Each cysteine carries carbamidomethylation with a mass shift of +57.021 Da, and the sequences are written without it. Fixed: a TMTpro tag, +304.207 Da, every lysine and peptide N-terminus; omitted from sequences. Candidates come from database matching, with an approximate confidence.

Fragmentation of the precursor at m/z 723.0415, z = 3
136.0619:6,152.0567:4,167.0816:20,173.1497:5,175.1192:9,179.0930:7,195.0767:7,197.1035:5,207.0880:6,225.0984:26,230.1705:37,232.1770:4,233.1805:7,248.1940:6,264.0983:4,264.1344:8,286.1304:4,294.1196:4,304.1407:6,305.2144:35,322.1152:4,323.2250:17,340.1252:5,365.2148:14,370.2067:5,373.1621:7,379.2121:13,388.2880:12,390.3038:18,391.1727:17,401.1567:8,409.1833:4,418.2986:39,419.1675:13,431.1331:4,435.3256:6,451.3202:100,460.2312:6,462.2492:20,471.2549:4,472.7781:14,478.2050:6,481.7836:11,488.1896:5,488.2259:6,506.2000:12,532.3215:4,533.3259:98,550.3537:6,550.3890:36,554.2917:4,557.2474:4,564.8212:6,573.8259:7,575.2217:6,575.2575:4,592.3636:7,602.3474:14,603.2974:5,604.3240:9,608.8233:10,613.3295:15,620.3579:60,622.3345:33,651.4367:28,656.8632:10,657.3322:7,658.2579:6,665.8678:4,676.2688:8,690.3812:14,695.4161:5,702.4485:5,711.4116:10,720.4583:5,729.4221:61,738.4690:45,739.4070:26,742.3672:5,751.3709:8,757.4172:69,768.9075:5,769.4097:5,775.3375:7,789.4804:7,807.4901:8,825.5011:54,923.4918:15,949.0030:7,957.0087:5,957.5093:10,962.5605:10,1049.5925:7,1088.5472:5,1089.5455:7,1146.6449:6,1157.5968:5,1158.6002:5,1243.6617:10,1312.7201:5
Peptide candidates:
  IDSHPS[Phospho]PSHSSTVK - 0.99
PTMs: phosphorylation on S6
Formula: C78[13C]14H150N21[15N]4O32P
Monoisotopic mass: 2166.0967 Da
Precursor mass error: +2.7 ppm
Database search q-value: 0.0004
Protein match: THO complex subunit 2 (Thoc2, B1AZI6)
Ion assignments: internal SH-CO 197.1035, internal SH-H2O 207.0880, internal SH 225.0984, tag ion 305.2144, internal DSH-H2O 322.1152, internal DSH 340.1252, b4-H2O^2+ 370.2067, b4^2+ 379.2121, a1 390.3038, internal PSHS 409.1833, b1 418.2986, y1 451.3202, b6-H3PO4^2+ 462.2492, y6-H2O^2+ 472.7781, y6^2+ 481.7836, b2 533.3259, y2 550.3890, b8-H3PO4^2+ 554.2917, y8-H2O^2+ 564.8212, y8^2+ 573.8259, a3 592.3636, b3-H2O 602.3474, b3 620.3579, y3 651.4367, y10-H3PO4^2+ 656.8632, prec-H3PO4^3+ 690.3812, y4-H2O 720.4583, a4 729.4221, y4 738.4690, b4-H2O 739.4070, b4 757.4172, y12-H3PO4^2+ 768.9075, y12-H3PO4^2+ isotope 769.4097, y5-H2O 807.4901, y5 825.5011, b6-H3PO4 923.4918, y6 962.5605, y7 1049.5925, y8 1146.6449, y10-H3PO4 1312.7201

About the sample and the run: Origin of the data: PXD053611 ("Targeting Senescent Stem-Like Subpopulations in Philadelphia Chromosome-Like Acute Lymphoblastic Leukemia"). The sample derives from Mus musculus. Proteins were digested with trypsin. Acquired on Q Exactive HF with HCD.